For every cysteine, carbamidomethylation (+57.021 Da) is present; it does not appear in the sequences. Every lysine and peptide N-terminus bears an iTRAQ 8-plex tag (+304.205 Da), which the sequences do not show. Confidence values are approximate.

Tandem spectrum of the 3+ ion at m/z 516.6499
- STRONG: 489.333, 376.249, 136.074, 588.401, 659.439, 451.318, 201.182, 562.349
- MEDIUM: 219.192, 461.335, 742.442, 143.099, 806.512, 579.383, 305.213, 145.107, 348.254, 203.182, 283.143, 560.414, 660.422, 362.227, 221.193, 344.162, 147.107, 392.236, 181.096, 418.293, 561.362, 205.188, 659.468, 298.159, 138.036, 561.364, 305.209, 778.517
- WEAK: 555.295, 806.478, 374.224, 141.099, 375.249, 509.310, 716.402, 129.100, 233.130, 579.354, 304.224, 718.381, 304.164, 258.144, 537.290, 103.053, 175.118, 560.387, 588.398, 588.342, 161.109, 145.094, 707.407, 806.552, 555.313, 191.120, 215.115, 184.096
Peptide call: ALVAFYQK [confident]
Theoretical neutral mass: 1546.9333 Da | Intensity explained: 65% | Cleavages seen: 7 of 7 | Precursor neutral mass: 1546.928 Da | Residues the ladder does not order: none
Fragment matches:
  136.074 imm(Y)
  305.213 intact tag
  348.254 a1
  376.249 b1
  451.318 y1
  461.335 a2
  489.333 b2
  560.414 a3
  561.364 y2-18
  562.349 y2-17
  579.383 y2
  588.401 b3
  659.439 b4
  742.442 y3
  778.517 a5
  806.512 b5

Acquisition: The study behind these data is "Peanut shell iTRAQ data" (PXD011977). Source organism: Arachis hypogaea. The sample: run type: fraction series; material: shell; extract: high-pH reversed-phase peptide fraction; itraq channels: mixed treatment conditions. The protease used was trypsin. Source instrument: TripleTOF 5600.